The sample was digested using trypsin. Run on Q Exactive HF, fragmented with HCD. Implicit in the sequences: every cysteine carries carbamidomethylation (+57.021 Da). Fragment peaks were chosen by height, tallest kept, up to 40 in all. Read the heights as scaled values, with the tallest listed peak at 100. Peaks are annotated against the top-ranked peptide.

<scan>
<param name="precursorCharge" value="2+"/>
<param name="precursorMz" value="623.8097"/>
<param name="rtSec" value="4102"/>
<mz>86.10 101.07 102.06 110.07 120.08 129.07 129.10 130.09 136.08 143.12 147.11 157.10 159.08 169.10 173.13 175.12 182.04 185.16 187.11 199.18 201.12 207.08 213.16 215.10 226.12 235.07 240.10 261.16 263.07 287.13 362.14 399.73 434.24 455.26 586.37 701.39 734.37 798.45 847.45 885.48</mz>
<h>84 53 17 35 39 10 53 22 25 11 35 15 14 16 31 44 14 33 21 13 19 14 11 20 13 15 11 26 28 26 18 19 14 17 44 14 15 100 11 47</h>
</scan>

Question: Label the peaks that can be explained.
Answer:
- 175.12: y1+ +R
- 586.37: y5+
- 701.39: y6+ +D
- 798.45: y7+ +P
- 399.73: y7++
- 885.48: y8+ +S
- 215.10: b2+ +VD
- 362.14: b3+ +M(ox)
- 434.24: y8-H2O++
- 187.11: a2+
- 86.10: imm L/I
- 101.07: imm Q

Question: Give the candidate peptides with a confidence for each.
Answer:
#1 VDM(ox)SPDGLQIR [very strong]

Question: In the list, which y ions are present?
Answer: y1, y5, y6, y7 and y8.